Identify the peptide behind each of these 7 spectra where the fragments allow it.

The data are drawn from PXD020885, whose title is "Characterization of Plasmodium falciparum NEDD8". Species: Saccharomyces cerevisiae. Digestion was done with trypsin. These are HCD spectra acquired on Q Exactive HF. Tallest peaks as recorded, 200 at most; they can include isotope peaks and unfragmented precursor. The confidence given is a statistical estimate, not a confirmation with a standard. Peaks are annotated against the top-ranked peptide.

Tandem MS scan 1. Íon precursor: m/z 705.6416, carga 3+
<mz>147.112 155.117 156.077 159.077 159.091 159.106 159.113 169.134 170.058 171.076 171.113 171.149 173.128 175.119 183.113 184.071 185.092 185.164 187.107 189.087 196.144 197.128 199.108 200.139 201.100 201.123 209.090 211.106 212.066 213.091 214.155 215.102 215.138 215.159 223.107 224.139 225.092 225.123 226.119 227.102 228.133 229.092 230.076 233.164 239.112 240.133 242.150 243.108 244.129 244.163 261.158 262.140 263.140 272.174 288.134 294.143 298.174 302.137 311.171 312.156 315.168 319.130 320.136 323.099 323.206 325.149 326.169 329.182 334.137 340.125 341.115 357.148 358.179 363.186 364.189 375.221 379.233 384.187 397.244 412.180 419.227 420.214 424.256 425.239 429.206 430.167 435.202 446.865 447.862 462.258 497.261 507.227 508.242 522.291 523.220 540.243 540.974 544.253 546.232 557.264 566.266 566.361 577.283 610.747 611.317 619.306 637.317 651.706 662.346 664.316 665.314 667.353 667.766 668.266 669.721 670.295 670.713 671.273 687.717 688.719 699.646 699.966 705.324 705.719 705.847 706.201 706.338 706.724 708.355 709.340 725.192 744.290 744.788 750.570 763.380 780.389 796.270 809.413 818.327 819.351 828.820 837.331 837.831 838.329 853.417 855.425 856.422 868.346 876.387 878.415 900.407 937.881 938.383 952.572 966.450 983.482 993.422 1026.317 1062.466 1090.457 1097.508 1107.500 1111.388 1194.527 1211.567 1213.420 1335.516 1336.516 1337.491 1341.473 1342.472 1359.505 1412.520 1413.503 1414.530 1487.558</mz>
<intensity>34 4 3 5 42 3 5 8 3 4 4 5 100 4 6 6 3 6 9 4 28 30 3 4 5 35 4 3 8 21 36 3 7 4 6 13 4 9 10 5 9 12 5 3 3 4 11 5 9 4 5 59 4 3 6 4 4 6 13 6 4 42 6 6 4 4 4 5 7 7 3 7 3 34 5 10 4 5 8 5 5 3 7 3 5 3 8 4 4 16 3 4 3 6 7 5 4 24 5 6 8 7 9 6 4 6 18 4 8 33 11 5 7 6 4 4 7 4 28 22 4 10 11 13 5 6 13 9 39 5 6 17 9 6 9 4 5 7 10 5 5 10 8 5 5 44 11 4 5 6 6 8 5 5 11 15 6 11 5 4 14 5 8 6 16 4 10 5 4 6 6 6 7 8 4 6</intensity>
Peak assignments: 147.112 = y1 +K, 262.140 = y2 +D, 363.186 = y3 +T, 462.258 = y4 +V, 577.283 = y5 +D, 664.316 = y6 +S, 763.380 = y7 +V, 878.415 = y8 +D, 993.422 = y9 +D, 1359.505 = y12 +D[Cation:Na]ND, 1487.558 = y14 +GA, 744.290 = y14++, 837.331 = y15++ +W, 242.150 = b2 +QL, 329.182 = b3 +S, 244.129 = y2-H2O, 1090.457 = y10-H2O, 1412.520 = y13-H2O, 1413.503 = y13-NH3, 828.820 = y15-NH3++, 224.139 = b2-H2O, 225.123 = b2-NH3, 311.171 = b3-H2O, 312.156 = b3-NH3, 424.256 = b4-H2O, 425.239 = b4-NH3, 611.317 = b5-NH3, 667.353 = b6-H2O, 876.387 = b8-NH3, 1335.516 = b12-NH3, 214.155 = a2, 699.646 = precursor-H2O+++, 699.966 = precursor-NH3+++, 323.099 = int(AD[Cation:Na]N), 159.091 = Imm-W, 215.159 = a2 13C, 263.140 = y2 13C, 364.189 = y3 13C, 665.314 = y6 13C, 744.788 = y14++ 13C, 837.831 = y15++ 13C, 838.329 = y15++ 13C2, 1336.516 = b12-NH3 13C
ID: QLSLWGADNDDDVSDVTDK, carrying a sodium ion in place of a proton (+21.982 Da) at an undetermined site
Reliability: 90%
From protein: Sphingolipid long chain base-responsive protein LSP1 (LSP1, Q12230); Location: 85-103

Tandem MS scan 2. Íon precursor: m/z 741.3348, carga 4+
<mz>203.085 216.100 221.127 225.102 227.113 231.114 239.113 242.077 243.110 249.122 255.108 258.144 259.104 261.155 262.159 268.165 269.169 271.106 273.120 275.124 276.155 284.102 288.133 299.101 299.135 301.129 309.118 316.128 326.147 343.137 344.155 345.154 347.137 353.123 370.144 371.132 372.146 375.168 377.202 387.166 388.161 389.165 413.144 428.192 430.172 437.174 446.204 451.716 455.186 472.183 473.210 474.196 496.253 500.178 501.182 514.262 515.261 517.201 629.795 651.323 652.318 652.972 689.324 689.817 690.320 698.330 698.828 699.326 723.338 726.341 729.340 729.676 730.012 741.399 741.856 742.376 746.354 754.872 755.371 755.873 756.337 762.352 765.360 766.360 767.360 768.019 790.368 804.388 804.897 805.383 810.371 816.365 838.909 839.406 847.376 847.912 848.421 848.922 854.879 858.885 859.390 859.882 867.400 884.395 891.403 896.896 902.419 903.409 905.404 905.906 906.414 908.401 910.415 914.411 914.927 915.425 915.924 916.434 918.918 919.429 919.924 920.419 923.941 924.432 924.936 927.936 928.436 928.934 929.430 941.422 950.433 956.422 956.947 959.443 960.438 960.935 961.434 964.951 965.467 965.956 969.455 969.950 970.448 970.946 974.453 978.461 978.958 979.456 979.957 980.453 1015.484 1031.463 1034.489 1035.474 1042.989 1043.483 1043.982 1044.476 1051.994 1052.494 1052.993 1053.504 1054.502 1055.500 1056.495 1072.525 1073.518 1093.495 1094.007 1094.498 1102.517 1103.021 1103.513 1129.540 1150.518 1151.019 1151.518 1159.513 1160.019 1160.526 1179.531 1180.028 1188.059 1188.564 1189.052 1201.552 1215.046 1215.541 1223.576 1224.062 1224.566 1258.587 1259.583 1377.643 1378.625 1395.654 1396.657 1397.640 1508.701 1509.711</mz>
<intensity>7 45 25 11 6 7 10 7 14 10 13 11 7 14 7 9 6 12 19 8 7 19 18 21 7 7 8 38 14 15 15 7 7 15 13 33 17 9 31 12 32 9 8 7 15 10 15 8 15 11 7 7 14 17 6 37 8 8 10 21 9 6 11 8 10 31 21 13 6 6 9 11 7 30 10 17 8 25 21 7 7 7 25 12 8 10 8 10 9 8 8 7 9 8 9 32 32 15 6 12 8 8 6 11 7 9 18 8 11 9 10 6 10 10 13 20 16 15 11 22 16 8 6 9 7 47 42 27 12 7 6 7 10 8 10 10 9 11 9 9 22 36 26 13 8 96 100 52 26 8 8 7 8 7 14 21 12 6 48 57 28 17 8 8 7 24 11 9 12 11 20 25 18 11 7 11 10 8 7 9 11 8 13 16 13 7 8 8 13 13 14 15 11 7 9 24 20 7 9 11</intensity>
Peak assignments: 276.155 = y2 +EK, 377.202 = y3 +T, 514.262 = y4 +H, 651.323 = y5 +H, 765.360 = y6 +N, 902.419 = y7 +H, 451.716 = y7++, 1072.525 = y9 +GL, 1258.587 = y10 +E[Carbamidomethyl], 629.795 = y10++, 1395.654 = y11 +H, 698.330 = y11++, 754.872 = y12++ +L, 847.912 = y14++ +SV, 927.936 = y15++ +C[Carbamidomethyl], 978.461 = y16++ +T, 1051.994 = y17++ +F, 1102.517 = y18++ +T, 1188.059 = y20++ +GN, 1223.576 = y21++ +A, 388.161 = b3 +SNW, 517.201 = b4 +E, 258.144 = y2-H2O, 496.253 = y4-H2O, 249.122 = y4-NH3++, 1055.500 = y9-NH3, 1377.643 = y11-H2O, 1378.625 = y11-NH3, 689.324 = y11-H2O++, 689.817 = y11-NH3++, 746.354 = y12-NH3++, 838.909 = y14-H2O++, 918.918 = y15-H2O++, 919.429 = y15-NH3++, 969.455 = y16-H2O++, 969.950 = y16-NH3++, 1042.989 = y17-H2O++, 1043.483 = y17-NH3++, 1093.495 = y18-H2O++, 1150.518 = y19-H2O++, 1151.019 = y19-NH3++, 1179.531 = y20-NH3++, 1215.046 = y21-NH3++, 370.144 = b3-H2O, 371.132 = b3-NH3, 500.178 = b4-NH3, 239.113 = int(HT), 243.110 = int(AGN), 255.108 = int(GNT-H2O), 273.120 = int(GNT), 275.124 = int(HH), 288.133 = int(WE-CO), 301.129 = int(NW), 316.128 = int(WE), 344.155 = int(AGNT), 347.137 = int(C[Carbamidomethyl]SV), 387.166 = int(WEA), 389.165 = int(HNH), 430.172 = int(NWE), 345.154 = int(AGNT) 13C, 501.182 = b4-NH3 13C, 515.261 = y4 13C, 690.320 = y11-NH3++ 13C, 698.828 = y11++ 13C, 699.326 = y11++ 13C2, 755.371 = y12++ 13C, 755.873 = y12++ 13C2, 766.360 = y6 13C, 767.360 = y6 13C2, 839.406 = y14-H2O++ 13C, 919.924 = y15-NH3++ 13C, 920.419 = y15-NH3++ 13C2, 928.436 = y15++ 13C, 928.934 = y15++ 13C2, 929.430 = y15++ 13C3, 970.448 = y16-NH3++ 13C, 970.946 = y16-NH3++ 13C2, 978.958 = y16++ 13C, 979.456 = y16++ 13C2, 979.957 = y16++ 13C3, 1043.982 = y17-NH3++ 13C, 1044.476 = y17-NH3++ 13C2, 1052.494 = y17++ 13C, 1052.993 = y17++ 13C2, 1056.495 = y9-NH3 13C, 1103.021 = y18++ 13C, 1103.513 = y18++ 13C2, 1151.518 = y19-NH3++ 13C, 1180.028 = y20-NH3++ 13C, 1188.564 = y20++ 13C, 1215.541 = y21-NH3++ 13C, 1259.583 = y10 13C, 1396.657 = y11 13C
ID: SNWEAGNTFTC[Carbamidomethyl]SVLHE[Carbamidomethyl]GLHNHHTEK
Reliability: 75%

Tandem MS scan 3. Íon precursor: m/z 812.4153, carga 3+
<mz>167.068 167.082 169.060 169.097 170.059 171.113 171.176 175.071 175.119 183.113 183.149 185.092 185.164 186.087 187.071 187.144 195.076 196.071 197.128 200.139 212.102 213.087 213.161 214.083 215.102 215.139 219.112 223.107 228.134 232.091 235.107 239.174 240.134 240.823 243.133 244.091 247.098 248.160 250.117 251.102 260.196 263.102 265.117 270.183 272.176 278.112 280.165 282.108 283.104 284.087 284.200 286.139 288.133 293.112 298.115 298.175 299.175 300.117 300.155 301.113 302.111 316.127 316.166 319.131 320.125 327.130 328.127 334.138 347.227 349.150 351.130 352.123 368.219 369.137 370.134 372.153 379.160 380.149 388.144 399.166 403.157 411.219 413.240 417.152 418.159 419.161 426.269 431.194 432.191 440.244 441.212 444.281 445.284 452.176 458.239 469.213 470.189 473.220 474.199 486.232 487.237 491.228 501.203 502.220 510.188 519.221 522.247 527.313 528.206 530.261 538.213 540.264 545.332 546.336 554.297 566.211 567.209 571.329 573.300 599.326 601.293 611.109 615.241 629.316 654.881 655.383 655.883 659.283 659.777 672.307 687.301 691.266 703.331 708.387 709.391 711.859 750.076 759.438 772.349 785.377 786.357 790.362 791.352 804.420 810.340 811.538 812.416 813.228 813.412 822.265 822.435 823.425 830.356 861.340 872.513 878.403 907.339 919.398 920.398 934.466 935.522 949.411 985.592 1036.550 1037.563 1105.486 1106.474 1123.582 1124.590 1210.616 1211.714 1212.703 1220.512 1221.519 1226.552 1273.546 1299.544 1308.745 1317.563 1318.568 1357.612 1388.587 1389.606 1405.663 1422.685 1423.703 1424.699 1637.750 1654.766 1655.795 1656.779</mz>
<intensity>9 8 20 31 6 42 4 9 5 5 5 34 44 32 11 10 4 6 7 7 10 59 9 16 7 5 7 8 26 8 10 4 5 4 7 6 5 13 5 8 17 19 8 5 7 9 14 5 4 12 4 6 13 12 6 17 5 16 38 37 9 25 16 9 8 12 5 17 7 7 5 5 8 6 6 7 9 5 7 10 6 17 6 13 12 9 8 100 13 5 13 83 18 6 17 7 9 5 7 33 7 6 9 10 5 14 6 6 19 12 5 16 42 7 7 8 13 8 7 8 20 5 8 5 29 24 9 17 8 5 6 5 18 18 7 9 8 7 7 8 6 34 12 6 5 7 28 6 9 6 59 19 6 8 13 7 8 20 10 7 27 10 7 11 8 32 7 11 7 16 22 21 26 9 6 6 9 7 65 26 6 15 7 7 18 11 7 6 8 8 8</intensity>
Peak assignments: 260.196 = y2 +LK, 347.227 = y3 +S, 444.281 = y4 +P, 545.332 = y5 +T, 708.387 = y6 +Y, 822.435 = y7 +N, 935.522 = y8 +I, 1036.550 = y9 +T, 1123.582 = y10 +S, 1210.616 = y11 +S, 1422.685 = y13 +PD, 711.859 = y13++, 171.113 = b2 +GL, 300.155 = b3 +E, 486.232 = b4 +W, 599.326 = b5 +I, 785.377 = b7 +GE, 426.269 = y4-H2O, 527.313 = y5-H2O, 804.420 = y7-H2O, 1405.663 = y13-NH3, 703.331 = y13-NH3++, 458.239 = a4, 280.165 = int(PSL-H2O), 282.108 = int(PDS-H2O), 286.139 = int(TPS), 298.175 = int(PSL), 300.117 = int(PDS), 327.130 = int(NPD), 379.160 = int(NYT), 413.240 = int(IGEI), 445.284 = y4 13C, 487.237 = b4 13C, 546.336 = y5 13C, 709.391 = y6 13C, 1124.590 = y10 13C
ID: GLEWIGEINPDSSTINYTPSLK isolated at M+1
Reliability: 85%
Calculated mass: 2433.2064 Da

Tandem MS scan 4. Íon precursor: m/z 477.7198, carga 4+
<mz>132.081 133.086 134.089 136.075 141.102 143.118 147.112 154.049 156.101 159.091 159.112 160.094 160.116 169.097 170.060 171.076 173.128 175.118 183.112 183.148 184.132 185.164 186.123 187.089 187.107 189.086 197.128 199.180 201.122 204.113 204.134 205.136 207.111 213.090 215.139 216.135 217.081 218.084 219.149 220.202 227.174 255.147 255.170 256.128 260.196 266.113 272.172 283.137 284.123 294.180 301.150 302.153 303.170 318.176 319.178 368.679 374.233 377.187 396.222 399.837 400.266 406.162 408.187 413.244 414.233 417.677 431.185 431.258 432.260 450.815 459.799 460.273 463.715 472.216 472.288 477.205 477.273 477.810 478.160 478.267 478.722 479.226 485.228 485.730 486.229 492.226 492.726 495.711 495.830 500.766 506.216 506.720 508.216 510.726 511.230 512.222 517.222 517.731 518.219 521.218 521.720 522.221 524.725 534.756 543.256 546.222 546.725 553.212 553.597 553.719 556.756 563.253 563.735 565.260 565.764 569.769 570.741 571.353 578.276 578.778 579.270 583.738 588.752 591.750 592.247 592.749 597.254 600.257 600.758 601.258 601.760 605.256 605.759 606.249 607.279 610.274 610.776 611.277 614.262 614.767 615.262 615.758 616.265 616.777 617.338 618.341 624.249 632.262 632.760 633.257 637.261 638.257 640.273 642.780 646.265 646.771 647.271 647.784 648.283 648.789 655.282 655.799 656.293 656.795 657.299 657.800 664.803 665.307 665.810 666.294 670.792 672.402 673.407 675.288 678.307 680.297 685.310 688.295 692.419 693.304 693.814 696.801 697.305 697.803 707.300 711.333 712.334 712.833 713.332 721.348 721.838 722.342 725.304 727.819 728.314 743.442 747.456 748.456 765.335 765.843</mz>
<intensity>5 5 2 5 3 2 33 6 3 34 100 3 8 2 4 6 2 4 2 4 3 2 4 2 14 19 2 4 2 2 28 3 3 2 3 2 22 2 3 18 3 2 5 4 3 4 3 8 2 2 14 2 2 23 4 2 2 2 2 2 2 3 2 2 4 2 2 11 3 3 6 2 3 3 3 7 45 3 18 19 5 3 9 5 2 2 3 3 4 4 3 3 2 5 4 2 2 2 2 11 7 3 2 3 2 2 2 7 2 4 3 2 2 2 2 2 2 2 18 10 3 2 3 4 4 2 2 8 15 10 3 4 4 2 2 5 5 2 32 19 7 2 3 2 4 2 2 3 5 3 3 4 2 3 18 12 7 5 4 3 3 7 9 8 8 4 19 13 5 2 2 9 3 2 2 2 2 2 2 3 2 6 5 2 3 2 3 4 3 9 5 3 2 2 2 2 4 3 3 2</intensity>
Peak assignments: 147.112 = y1 +K, 204.134 = y2 +G, 318.176 = y3 +N, 431.258 = y4 +L, 216.135 = y4++, 617.338 = y5 +W, 187.107 = b2 +SV, 524.725 = b9++, 588.752 = b10++ +Q, 646.265 = b11++ +D, 186.123 = y2-H2O, 301.150 = y3-NH3, 414.233 = y4-NH3, 169.097 = b2-H2O, 256.128 = b3-H2O, 637.261 = b11-H2O++, 159.112 = a2, 543.256 = int(QDWL), 159.091 = Imm-W, 160.094 = Imm-W 13C, 160.116 = a2 13C, 205.136 = y2 13C, 302.153 = y3-NH3 13C, 319.178 = y3 13C, 432.260 = y4 13C, 618.341 = y5 13C, 646.771 = b11++ 13C, 647.271 = b11++ 13C2
ID: SVSELPIM[Oxidation]HQDWLNGK plus a calcium ion in place of two protons (+37.947 Da), site not determined
Reliability: 40%

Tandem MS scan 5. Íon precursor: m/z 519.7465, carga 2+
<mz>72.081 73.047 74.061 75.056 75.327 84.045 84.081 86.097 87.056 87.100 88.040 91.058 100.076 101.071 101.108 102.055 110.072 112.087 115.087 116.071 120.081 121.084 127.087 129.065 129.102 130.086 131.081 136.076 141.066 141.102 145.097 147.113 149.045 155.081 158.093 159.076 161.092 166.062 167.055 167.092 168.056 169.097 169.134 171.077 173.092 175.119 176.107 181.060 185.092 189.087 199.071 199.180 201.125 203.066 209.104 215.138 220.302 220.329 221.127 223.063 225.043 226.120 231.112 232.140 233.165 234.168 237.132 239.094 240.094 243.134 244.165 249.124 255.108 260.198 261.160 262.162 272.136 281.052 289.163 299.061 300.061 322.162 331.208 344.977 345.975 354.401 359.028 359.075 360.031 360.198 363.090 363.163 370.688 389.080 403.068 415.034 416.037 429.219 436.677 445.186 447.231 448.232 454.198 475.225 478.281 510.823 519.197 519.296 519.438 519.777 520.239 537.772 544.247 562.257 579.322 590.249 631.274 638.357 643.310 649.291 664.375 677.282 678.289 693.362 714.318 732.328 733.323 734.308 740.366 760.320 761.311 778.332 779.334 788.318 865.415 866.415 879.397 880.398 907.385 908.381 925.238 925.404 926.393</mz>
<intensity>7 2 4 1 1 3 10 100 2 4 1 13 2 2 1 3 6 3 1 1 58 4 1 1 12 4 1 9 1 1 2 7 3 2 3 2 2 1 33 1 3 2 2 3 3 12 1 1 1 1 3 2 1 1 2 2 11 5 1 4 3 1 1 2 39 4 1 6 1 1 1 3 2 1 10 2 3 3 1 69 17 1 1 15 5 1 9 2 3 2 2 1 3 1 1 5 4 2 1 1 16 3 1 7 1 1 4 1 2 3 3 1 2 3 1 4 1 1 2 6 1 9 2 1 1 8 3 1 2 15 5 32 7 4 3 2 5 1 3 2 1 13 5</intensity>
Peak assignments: 175.119 = y1 +R, 289.163 = y2 +N, 360.198 = y3 +A, 447.231 = y4 +S, 562.257 = y5 +D, 649.291 = y6 +S, 778.332 = y7 +T[Formyl], 925.404 = y8 +F, 261.160 = b2 +IF, 158.093 = y1-NH3, 272.136 = y2-NH3, 429.219 = y4-H2O, 544.247 = y5-H2O, 631.274 = y6-H2O, 760.320 = y7-H2O, 761.311 = y7-NH3, 907.385 = y8-H2O, 454.198 = y8-H2O++, 233.165 = a2, 131.081 = int(SA-CO), 141.066 = int(SA-H2O), 159.076 = int(SA), 203.066 = int(SD), 86.097 = Imm-L/I, 87.056 = Imm-N, 88.040 = Imm-D, 112.087 = Imm-R-NH3, 120.081 = Imm-F, 87.100 = Imm-L/I 13C, 121.084 = Imm-F 13C, 234.168 = a2 13C, 262.162 = b2 13C, 448.232 = y4 13C, 779.334 = y7 13C, 908.381 = y8-H2O 13C
ID: IFT[Formyl]SDSANR
Reliability: 75%
Close rivals: IFTS[Formyl]DSANR 15%
Same sequence; the site is what is uncertain.
From protein: Single-stranded nucleic acid-binding protein (SBP1, P10080); Location: 228-236

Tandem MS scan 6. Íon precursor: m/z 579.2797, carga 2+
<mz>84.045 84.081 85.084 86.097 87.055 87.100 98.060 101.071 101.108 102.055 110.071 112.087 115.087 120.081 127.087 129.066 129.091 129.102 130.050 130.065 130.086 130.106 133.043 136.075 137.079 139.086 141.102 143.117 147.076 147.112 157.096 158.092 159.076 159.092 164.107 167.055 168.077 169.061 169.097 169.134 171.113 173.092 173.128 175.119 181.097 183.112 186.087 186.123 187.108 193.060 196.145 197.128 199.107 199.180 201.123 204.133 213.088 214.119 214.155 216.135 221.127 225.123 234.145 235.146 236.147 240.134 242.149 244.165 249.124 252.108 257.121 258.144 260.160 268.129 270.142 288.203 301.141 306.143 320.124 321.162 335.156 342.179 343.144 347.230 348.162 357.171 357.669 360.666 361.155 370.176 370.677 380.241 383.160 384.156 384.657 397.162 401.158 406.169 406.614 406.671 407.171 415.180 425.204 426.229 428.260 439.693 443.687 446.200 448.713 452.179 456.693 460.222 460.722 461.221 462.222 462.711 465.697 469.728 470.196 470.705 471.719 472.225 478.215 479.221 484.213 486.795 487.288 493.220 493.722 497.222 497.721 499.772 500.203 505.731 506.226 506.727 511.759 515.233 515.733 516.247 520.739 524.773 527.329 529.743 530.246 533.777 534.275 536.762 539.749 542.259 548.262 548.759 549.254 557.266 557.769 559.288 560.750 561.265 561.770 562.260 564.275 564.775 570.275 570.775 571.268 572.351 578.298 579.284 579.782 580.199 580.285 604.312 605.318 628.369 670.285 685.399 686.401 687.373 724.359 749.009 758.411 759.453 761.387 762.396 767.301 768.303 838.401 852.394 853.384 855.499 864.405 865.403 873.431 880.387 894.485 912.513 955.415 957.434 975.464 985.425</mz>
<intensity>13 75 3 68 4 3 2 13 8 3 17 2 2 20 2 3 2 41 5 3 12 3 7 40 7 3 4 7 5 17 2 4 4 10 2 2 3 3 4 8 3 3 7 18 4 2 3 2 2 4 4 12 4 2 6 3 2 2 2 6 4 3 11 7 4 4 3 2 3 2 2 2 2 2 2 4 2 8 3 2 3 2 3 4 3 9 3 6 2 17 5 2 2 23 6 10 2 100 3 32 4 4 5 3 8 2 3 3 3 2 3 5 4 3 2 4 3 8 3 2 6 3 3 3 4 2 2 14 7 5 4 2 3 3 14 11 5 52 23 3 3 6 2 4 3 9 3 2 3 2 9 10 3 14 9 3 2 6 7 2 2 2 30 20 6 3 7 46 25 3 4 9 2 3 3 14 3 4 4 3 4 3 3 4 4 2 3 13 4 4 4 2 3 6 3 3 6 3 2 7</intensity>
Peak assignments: 147.112 = y1 +K, 234.145 = y2 +S, 347.230 = y3 +I, 500.203 = y4 +D[Cation:Ca], 957.434 = y8, 479.221 = y8++, 529.743 = y9++ +T, 201.123 = b2 +VT, 361.155 = b3 +C[Carbamidomethyl], 460.222 = b4 +V, 559.288 = b5 +V, 129.102 = y1-H2O, 130.086 = y1-NH3, 216.135 = y2-H2O, 470.705 = y8-NH3++, 520.739 = y9-H2O++, 183.112 = b2-H2O, 343.144 = b3-H2O, 173.128 = a2, 570.275 = precursor-H2O++, 579.284 = precursor++, 84.081 = Imm-K-NH3, 86.097 = Imm-L/I, 101.108 = Imm-K, 133.043 = Imm-C(cam), 85.084 = Imm-K-NH3 13C, 87.100 = Imm-L/I 13C, 530.246 = y9++ 13C, 570.775 = precursor-H2O++ 13C, 579.782 = precursor++ 13C, 580.285 = precursor++ 13C2
ID: VTC[Carbamidomethyl]VVVDISK and a calcium ion in place of two protons (+37.947 Da), position not fixed by the fragments
Reliability: 50%

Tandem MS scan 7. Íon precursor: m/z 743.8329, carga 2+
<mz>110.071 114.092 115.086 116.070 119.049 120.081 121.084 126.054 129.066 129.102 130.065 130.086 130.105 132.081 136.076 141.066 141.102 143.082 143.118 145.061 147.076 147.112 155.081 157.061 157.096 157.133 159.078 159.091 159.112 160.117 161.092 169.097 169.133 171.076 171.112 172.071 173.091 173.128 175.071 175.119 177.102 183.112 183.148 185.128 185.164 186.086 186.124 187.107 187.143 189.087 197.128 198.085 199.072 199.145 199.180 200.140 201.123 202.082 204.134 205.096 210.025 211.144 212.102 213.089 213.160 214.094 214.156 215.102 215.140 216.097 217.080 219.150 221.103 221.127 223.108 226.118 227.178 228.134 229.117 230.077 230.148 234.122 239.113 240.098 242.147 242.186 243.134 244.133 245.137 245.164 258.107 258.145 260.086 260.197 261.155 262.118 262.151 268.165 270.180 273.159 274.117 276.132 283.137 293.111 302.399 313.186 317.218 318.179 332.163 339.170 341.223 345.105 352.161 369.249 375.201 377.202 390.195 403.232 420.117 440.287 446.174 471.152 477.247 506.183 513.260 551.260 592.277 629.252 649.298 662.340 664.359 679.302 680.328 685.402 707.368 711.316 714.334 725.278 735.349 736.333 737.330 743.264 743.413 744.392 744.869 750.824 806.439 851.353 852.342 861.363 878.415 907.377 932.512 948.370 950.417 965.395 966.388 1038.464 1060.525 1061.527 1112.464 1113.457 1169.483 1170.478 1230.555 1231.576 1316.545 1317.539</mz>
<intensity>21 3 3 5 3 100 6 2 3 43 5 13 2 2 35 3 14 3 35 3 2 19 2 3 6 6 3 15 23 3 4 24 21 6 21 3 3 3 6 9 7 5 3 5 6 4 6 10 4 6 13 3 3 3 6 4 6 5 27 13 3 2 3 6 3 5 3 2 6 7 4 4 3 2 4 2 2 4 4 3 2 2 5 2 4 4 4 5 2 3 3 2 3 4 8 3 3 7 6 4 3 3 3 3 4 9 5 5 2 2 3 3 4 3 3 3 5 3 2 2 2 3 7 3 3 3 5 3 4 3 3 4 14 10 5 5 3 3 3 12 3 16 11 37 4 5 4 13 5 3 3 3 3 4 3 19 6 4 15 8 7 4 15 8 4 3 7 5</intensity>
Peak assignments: 147.112 = y1 +K, 204.134 = y2 +G, 317.218 = y3 +I, 477.247 = y4 +C[Carbamidomethyl], 649.298 = y5 +D[Carbamidomethyl], 736.333 = y6 +S, 851.353 = y7 +D, 965.395 = y8 +N, 1112.464 = y9 +F, 1169.483 = y10 +G, 1316.545 = y11 +F, 171.112 = b2 +AV, 318.179 = b3 +F, 375.201 = b4 +G, 129.102 = y1-H2O, 130.086 = y1-NH3, 186.124 = y2-H2O, 187.107 = y2-NH3, 948.370 = y8-NH3, 143.118 = a2, 420.117 = int(SD[Carbamidomethyl]C[Carbamidomethyl]), 120.081 = Imm-F, 121.084 = Imm-F 13C, 130.105 = y1-H2O 13C, 737.330 = y6 13C, 1170.478 = y10 13C, 1317.539 = y11 13C
ID: AVFGFNDSD[Carbamidomethyl]C[Carbamidomethyl]IGK
Reliability: 55%
Close rivals: AVFGFND[Carbamidomethyl]SDC[Carbamidomethyl]IGK 15%
Same sequence; the site is what is uncertain.